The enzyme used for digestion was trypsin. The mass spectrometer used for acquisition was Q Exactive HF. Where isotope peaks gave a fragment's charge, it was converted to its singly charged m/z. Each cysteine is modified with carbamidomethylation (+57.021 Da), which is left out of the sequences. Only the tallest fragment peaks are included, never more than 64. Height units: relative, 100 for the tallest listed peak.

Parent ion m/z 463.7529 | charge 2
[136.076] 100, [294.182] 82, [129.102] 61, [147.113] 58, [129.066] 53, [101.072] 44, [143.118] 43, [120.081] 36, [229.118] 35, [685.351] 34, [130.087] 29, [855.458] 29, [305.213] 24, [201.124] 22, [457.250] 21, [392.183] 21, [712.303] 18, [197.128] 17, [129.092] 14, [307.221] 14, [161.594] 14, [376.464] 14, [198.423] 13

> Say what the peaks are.
- 147.113: y1
- 294.182: y2
- 457.250: y3
- 685.351: y5
- 855.458: y7
- 129.066: b2
- 129.102: y1-H2O
- 130.087: y1-NH3
- 101.072: a2
- 201.124: int LD-CO
- 229.118: int LD
- 392.183: int DLY
- 120.081: Imm-F
- 136.076: Imm-Y

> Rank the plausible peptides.
AGLDLYFK [99%]